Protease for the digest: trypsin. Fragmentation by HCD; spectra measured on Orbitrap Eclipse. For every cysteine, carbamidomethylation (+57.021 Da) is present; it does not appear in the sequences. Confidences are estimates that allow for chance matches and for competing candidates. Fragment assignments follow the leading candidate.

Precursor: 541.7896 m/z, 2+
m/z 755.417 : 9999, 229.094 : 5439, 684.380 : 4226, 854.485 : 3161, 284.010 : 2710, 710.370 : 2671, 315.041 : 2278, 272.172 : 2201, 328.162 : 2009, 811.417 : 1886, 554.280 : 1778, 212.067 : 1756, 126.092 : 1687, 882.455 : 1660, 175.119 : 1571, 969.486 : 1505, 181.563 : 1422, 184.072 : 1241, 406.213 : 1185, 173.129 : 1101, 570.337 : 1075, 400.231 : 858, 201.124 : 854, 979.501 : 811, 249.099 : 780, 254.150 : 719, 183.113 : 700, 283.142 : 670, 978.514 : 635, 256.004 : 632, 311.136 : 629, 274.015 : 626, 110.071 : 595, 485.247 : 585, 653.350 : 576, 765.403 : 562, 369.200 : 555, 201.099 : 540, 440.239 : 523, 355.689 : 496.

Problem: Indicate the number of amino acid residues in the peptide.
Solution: Residues: 9.

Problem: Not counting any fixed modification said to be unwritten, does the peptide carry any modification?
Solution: Yes. On the peptide: acetylation on K6.

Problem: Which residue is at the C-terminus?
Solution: R, arginine.

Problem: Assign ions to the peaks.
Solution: 175.119 y1, 272.172 y2, 400.231 y3, 570.337 y4, 684.380 y5, 755.417 y6, 854.485 y7, 229.094 b2, 328.162 b3, 212.067 b2-NH3, 311.136 b3-NH3, 201.099 a2, 126.092 imm(K(ac)-NH3)

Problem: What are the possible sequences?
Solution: NNVANK(ac)QPR (confidence 99%)
Looks chimeric with: LSATGVNAHGR, charge 2, m/z 541.79; its peaks: 201.124 b2, 369.200 y3, 440.239 y4, 554.280 y5, 653.350 y6, 710.370 y7, 811.417 y8, 882.455 y9, 969.486 y10